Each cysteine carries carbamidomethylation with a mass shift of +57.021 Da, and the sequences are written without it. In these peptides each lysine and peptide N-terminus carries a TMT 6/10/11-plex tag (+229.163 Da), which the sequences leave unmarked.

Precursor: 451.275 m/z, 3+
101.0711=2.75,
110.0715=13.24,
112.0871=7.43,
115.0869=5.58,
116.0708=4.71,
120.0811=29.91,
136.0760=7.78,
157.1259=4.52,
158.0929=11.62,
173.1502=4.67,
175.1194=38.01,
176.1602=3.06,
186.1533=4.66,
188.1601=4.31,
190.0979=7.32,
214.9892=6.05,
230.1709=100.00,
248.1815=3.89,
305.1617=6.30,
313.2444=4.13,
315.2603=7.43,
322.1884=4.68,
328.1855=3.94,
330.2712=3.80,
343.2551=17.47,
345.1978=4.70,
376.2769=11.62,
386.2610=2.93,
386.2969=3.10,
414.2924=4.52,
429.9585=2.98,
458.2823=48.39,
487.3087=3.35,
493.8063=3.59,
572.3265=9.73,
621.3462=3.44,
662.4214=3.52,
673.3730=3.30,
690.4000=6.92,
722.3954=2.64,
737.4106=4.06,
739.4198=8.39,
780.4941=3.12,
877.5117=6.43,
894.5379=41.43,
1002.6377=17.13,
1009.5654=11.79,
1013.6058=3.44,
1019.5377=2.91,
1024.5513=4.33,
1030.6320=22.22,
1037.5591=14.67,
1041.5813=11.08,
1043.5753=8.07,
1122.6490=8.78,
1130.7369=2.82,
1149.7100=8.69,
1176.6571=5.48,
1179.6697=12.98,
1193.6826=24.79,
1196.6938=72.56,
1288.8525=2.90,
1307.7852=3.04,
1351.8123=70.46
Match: LDNTKFR [very strong]
Calculated monoisotopic mass: 1350.8025 Da
Explained intensity: 58%
Bond coverage: 6 of 6
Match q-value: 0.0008
Measured neutral mass: 1350.803 Da
Order not fixed by the main ion series: none
Annotation:
112.09	immonium R-NH3
120.08	immonium F
158.09	y1-NH3
175.12	y1
230.17	intact tag
305.16	y2-NH3
315.26	a1
322.19	y2
343.26	b1
458.28	b2
572.33	b3
662.42	y3-NH3
673.37	b4
780.49	y4
877.51	y5-NH3
894.54	y5
1002.64	a5
1009.57	y6
1013.61	b5-NH3
1030.63	b5
1351.81	p

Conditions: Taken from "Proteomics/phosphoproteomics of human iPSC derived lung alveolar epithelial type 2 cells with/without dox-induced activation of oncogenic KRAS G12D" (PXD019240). The sample was prepared from Homo sapiens. Sample details: strain: iPSC line with NKX2-1 GFP and SFTPC tdTomato reporters; material: iPSC-derived alveolar epithelial type 2 cells; genotype: doxycycline-inducible KRAS G12D in AAVS1; extract: whole proteome; tmt mix: doxycycline vs vehicle. Protein cleavage by trypsin. Spectra were acquired on Q Exactive HF-X. These are deconvoluted peaks, so an ion of higher charge, the precursor included, can appear at its 1+ m/z.